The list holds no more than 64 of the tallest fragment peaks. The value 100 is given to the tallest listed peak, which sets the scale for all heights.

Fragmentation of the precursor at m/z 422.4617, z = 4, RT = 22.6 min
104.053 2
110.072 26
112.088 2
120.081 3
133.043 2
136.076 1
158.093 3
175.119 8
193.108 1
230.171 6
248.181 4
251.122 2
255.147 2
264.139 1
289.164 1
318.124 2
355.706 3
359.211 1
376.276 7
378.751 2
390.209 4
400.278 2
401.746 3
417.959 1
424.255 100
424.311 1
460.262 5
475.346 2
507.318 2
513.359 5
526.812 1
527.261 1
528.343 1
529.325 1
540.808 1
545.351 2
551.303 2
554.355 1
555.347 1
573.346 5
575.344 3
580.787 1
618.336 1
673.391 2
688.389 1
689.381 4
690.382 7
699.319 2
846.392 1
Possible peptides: {"[TMT6plex]-ETIHMFGDHTNR": "near certain"}
Modifications: a TMT 6/10/11-plex tag on the N-terminus | Calculated mass: 1685.8147 Da | Precursor mass error: +1.8 ppm | Intensity explained: 31% | Protein match: WD and tetratricopeptide repeats protein 1 (Wdtc1, A6ISW4) | Position in protein: 125-136 | Protein's organism: Rattus norvegicus | Observed mass: 1685.818 Da | Residues the ladder does not order: G7-D8
Annotated peaks: 110.072 immonium H, 175.119 y1, 230.171 whole tag, 573.346 b3, 460.262 b2, 390.209 y3, 120.081 immonium F, 355.706 b4++, 158.093 y1-NH3, 104.053 immonium M, 112.088 immonium R-NH3, 545.351 a3, 699.319 y6, 359.211 b1, 580.787 b8++, 289.164 y2, 417.959 p-H2O++++, 264.139 y4++, 846.392 y7

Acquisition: Organism of origin: Rattus norvegicus. Digest: trypsin. The measurements used Q Exactive HF as the mass spectrometer and HCD for fragmentation.